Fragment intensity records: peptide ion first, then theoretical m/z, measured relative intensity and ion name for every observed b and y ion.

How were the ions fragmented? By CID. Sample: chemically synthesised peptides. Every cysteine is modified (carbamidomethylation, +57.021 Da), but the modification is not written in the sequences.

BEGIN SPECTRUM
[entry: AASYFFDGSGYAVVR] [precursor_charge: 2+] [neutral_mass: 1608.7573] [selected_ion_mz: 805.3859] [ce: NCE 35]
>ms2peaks
> 274.187; 13 [y2]
> 373.256; 16 [y3]
> 376.208; 1 [y7++]
> 393.177; 3 [b4]
> 444.293; 26 [y4]
> 540.245; 16 [b5]
> 607.356; 16 [y5]
> 609.301; 8 [y11++]
> 664.378; 50 [y6]
> 687.314; 13 [b6]
> 690.833; 17 [y12++]
> 734.349; 19 [y13++]
> 751.410; 19 [y7]
> 769.867; 2 [y14++]
> 808.431; 4 [y8]
> 859.362; 5 [b8]
> 923.458; 70 [y9]
> 946.394; 13 [b9]
> 1003.416; 5 [b10]
> 1070.526; 100 [y10]
> 1166.479; 13 [b11]
> 1217.595; 53 [y11]
> 1237.516; 12 [b12]
> 1336.584; 16 [b13]
> 1380.658; 4 [y12]
> 1435.653; 10 [b14]
> 1467.690; 2 [y13]
END SPECTRUM

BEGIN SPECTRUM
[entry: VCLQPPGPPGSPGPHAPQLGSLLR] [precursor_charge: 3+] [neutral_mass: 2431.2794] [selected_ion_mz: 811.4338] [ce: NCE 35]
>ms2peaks
> 260.106; 3 [b2]
> 373.190; 3 [b3]
> 501.249; 8 [b4]
> 671.883; 1 [y13++]
> 840.963; 2 [y17++]
> 869.473; 4 [y18++]
> 918.000; 7 [y19++]
> 966.526; 100 [y20++]
> 1030.555; 3 [y21++]
> 1087.097; 4 [y22++]
END SPECTRUM

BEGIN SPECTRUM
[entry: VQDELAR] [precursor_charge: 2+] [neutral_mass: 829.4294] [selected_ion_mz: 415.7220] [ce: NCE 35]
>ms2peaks
> 175.119; 3 [y1]
> 228.134; 29 [b2]
> 246.156; 3 [y2]
> 343.161; 5 [b3]
> 359.240; 5 [y3]
> 366.188; 14 [y6++]
> 472.204; 2 [b4]
> 488.283; 7 [y4]
> 585.288; 1 [b5]
> 603.310; 100 [y5]
> 656.325; 1 [b6]
> 731.368; 6 [y6]
END SPECTRUM

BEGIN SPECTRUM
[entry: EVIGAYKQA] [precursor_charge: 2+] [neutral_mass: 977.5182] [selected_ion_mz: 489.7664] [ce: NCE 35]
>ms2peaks
> 218.114; 2 [y2]
> 229.118; 4 [b2]
> 342.202; 2 [b3]
> 346.208; 5 [y3]
> 375.711; 6 [y7++]
> 381.213; 5 [b7++]
> 425.245; 1 [y8++]
> 445.243; 100 [b8++]
> 470.261; 2 [b5]
> 509.272; 7 [y4]
> 580.309; 2 [y5]
> 633.324; 5 [b6]
> 637.330; 8 [y6]
> 750.414; 6 [y7]
> 761.419; 9 [b7]
END SPECTRUM

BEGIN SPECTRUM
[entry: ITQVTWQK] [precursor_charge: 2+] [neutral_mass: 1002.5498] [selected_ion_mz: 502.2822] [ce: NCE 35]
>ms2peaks
> 147.113; 2 [y1]
> 215.139; 27 [b2]
> 275.171; 5 [y2]
> 281.653; 2 [y4++]
> 343.198; 13 [b3]
> 395.216; 34 [y6++]
> 442.266; 22 [b4]
> 445.740; 24 [y7++]
> 461.251; 23 [y3]
> 543.314; 8 [b5]
> 562.298; 62 [y4]
> 661.367; 58 [y5]
> 729.393; 4 [b6]
> 789.425; 100 [y6]
> 857.452; 12 [b7]
> 890.473; 20 [y7]
END SPECTRUM

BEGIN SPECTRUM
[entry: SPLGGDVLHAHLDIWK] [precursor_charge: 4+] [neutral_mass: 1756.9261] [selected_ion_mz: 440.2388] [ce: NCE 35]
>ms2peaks
> 147.113; 1 [y1]
> 185.092; 10 [b2]
> 298.176; 8 [b3]
> 333.192; 1 [y2]
> 337.697; 7 [y5++]
> 340.519; 3 [y8+++]
> 355.198; 3 [b4]
> 362.189; 5 [b11+++]
> 378.214; 3 [y9+++]
> 399.884; 1 [b12+++]
> 406.227; 4 [y6++]
> 411.236; 27 [y10+++]
> 412.219; 21 [b5]
> 446.276; 3 [y3]
> 449.579; 1 [y11+++]
> 468.586; 10 [y12+++]
> 475.921; 2 [b14+++]
> 487.593; 100 [y13+++]
> 510.275; 21 [y8++]
> 525.288; 80 [y14+++]
> 527.246; 7 [b6]
> 537.947; 2 [b15+++]
> 542.780; 8 [b11++]
> 557.639; 13 [y15+++]
> 561.303; 7 [y4]
> 566.817; 14 [y9++]
> 616.351; 5 [y10++]
> 626.314; 3 [b7]
> 656.836; 2 [b13++]
> 674.387; 7 [y5]
> 702.375; 12 [y12++]
> 713.378; 3 [b14++]
> 730.886; 30 [y13++]
END SPECTRUM

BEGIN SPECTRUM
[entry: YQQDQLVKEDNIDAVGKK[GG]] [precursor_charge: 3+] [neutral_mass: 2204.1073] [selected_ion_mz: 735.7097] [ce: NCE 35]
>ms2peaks
> 261.156; 18 [y1]
> 292.129; 20 [b2]
> 389.251; 13 [y2]
> 420.188; 7 [b3]
> 422.748; 2 [y7++]
> 446.272; 100 [y3]
> 479.769; 2 [y8++]
> 502.264; 1 [b8++]
> 535.215; 9 [b4]
> 537.283; 2 [y9++]
> 545.341; 59 [y4]
> 566.785; 7 [b9++]
> 601.804; 10 [y10++]
> 616.378; 76 [y5]
> 624.299; 11 [b10++]
> 663.273; 10 [b5]
> 665.852; 45 [y11++]
> 681.320; 29 [b11++]
> 715.386; 34 [y12++]
> 737.862; 2 [b12++]
> 771.928; 13 [y13++]
> 776.357; 10 [b6]
> 795.376; 22 [b13++]
> 830.894; 35 [b14++]
> 835.957; 20 [y14++]
> 844.489; 21 [y7]
> 875.426; 37 [b7]
> 880.429; 13 [b15++]
> 893.471; 36 [y15++]
> 908.939; 6 [b16++]
> 957.500; 92 [y16++]
> 958.532; 33 [y8]
> 972.987; 17 [b17++]
> 1003.521; 4 [b8]
> 1021.529; 2 [y17++]
> 1073.559; 4 [y9]
> 1132.563; 3 [b9]
> 1202.601; 3 [y10]
> 1247.590; 4 [b10]
> 1361.633; 3 [b11]
END SPECTRUM

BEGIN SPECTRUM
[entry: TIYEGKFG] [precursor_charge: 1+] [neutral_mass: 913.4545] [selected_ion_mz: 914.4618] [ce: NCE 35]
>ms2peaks
> 351.203; 4 [y3]
> 378.202; 6 [b3]
> 408.224; 13 [y4]
> 507.245; 17 [b4]
> 537.267; 7 [y5]
> 564.266; 11 [b5]
> 692.361; 36 [b6]
> 700.330; 30 [y6]
> 813.414; 2 [y7]
> 839.430; 100 [b7]
END SPECTRUM

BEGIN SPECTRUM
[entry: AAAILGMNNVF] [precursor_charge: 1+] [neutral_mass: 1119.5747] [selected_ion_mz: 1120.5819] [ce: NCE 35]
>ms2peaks
> 497.308; 1 [b6]
> 624.281; 1 [y5]
> 628.349; 6 [b7]
> 681.302; 5 [y6]
> 742.392; 6 [b8]
> 794.387; 13 [y7]
> 856.435; 11 [b9]
> 907.471; 5 [y8]
> 955.503; 100 [b10]
> 978.508; 4 [y9]
END SPECTRUM

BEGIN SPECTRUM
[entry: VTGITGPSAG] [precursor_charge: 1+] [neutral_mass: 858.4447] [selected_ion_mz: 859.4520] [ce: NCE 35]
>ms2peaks
> 331.161; 19 [y4]
> 388.183; 24 [y5]
> 472.277; 3 [b5]
> 489.230; 52 [y6]
> 529.298; 17 [b6]
> 602.314; 5 [y7]
> 626.351; 5 [b7]
> 659.336; 19 [y8]
> 713.383; 12 [b8]
> 760.384; 3 [y9]
> 784.420; 100 [b9]
END SPECTRUM

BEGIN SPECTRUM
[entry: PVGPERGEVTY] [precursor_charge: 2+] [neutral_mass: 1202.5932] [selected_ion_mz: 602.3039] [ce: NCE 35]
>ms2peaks
> 182.081; 6 [y1]
> 197.128; 11 [b2]
> 254.150; 5 [b3]
> 283.129; 31 [y2]
> 318.677; 8 [b6++]
> 382.197; 3 [y3]
> 411.709; 15 [b8++]
> 461.243; 33 [b9++]
> 475.733; 4 [y8++]
> 480.245; 15 [b5]
> 504.243; 6 [y9++]
> 511.767; 100 [b10++]
> 553.777; 4 [y10++]
> 568.261; 1 [y5]
> 636.346; 7 [b6]
> 693.368; 1 [b7]
> 724.362; 5 [y6]
> 822.410; 20 [b8]
> 921.479; 56 [b9]
> 950.458; 10 [y8]
> 1007.479; 83 [y9]
> 1022.527; 14 [b10]
> 1106.548; 6 [y10]
END SPECTRUM

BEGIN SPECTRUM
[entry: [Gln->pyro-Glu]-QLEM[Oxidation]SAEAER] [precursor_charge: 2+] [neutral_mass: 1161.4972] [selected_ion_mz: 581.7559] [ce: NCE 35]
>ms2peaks
> 175.119; 17 [y1]
> 225.123; 5 [b2]
> 288.143; 3 [y5++]
> 304.162; 35 [y2]
> 354.166; 13 [b3]
> 375.199; 100 [y3]
> 405.177; 16 [y7++]
> 469.698; 40 [y8++]
> 501.201; 80 [b4]
> 504.241; 95 [y4]
> 526.240; 4 [y9++]
> 575.278; 41 [y5]
> 588.233; 9 [b5]
> 659.271; 24 [b6]
> 662.310; 82 [y6]
> 788.313; 62 [b7]
> 809.346; 21 [y7]
> 859.350; 31 [b8]
> 988.393; 39 [b9]
END SPECTRUM

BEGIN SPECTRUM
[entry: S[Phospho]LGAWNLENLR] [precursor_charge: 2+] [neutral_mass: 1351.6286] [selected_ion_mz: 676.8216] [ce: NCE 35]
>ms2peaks
> 281.090; 21 [b2]
> 288.203; 13 [y2]
> 322.690; 1 [y5++]
> 338.111; 30 [b3]
> 402.246; 34 [y3]
> 409.148; 21 [b4]
> 472.751; 8 [y7++]
> 508.270; 13 [y8++]
> 531.289; 66 [y4]
> 536.780; 21 [y9++]
> 593.322; 9 [y10++]
> 595.228; 27 [b5]
> 644.373; 55 [y5]
> 709.271; 7 [b6]
> 758.416; 98 [y6]
> 822.355; 11 [b7]
> 944.495; 100 [y7]
> 951.397; 5 [b8]
> 1015.532; 26 [y8]
> 1065.440; 3 [b9]
> 1072.553; 28 [y9]
> 1178.524; 8 [b10]
> 1185.637; 2 [y10]
END SPECTRUM

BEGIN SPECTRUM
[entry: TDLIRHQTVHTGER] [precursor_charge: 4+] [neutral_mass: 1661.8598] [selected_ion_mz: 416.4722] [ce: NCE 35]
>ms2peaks
> 175.119; 3 [y1]
> 217.082; 24 [b2]
> 231.619; 4 [y4++]
> 246.142; 1 [b6+++]
> 300.179; 4 [b5++]
> 304.162; 4 [y2]
> 330.166; 8 [b3]
> 349.683; 4 [y6++]
> 355.513; 3 [y9+++]
> 361.183; 7 [y3]
> 368.709; 10 [b6++]
> 400.206; 6 [y7++]
> 401.219; 28 [b10+++]
> 407.546; 85 [y10+++]
> 432.738; 5 [b7++]
> 434.902; 3 [b11+++]
> 443.250; 3 [b4]
> 445.241; 31 [y11+++]
> 462.231; 10 [y4]
> 464.236; 5 [y8++]
> 483.262; 100 [b8++]
> 496.923; 3 [b13+++]
> 521.278; 34 [y13+++]
> 532.796; 4 [b9++]
> 599.290; 5 [y5]
> 601.325; 11 [b10++]
> 736.410; 1 [b6]
END SPECTRUM